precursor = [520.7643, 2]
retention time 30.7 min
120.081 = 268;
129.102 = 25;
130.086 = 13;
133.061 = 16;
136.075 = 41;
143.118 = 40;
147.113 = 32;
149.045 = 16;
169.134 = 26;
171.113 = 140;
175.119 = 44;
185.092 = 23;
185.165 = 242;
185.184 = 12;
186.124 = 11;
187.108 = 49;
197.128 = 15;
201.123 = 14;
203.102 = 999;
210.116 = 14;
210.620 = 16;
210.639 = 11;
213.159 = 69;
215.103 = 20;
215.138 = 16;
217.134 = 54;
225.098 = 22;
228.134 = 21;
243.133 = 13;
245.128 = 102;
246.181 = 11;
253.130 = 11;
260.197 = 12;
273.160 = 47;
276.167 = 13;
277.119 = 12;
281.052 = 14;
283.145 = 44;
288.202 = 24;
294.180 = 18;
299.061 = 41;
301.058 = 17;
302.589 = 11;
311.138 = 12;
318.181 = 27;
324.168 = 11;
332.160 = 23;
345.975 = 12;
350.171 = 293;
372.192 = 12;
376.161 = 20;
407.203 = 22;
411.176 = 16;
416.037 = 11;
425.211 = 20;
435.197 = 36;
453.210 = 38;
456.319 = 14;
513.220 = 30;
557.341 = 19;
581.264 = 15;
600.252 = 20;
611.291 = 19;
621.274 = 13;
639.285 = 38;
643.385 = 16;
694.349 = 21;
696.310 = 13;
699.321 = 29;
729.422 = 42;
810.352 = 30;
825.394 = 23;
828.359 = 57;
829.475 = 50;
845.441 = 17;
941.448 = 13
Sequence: VIEVSHWGN
Chance of being right: 95%
Modifications: none
Intensity explained: 16%
Protein match: Dolichyl-diphosphooligosaccharide--protein glycosyltransferase subunit 1 (RPN1, P04843)
Residues: 233-241
Protein's organism: Homo sapiens
Peptide ends: one end was not made by the enzyme
Residues the ladder does not order: W7-G8
Labelled peaks:
y1	133.06
y3	376.16
y4	513.22
y5	600.25
y6	699.32
y7	828.36
y8	941.45
b2	213.16
y7-H2O	810.35
a2	185.17
int(VSH)	324.17
int(SHW)	411.18
int(EVSH)	453.21

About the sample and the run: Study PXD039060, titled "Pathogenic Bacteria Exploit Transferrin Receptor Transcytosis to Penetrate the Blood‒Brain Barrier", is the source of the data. The sample was taken from Homo sapiens. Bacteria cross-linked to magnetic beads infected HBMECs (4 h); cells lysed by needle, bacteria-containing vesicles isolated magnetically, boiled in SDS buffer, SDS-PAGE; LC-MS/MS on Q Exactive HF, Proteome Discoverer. Peptides were generated by digestion with trypsin. Spectra were acquired by HCD fragmentation; the instrument was Q Exactive HF.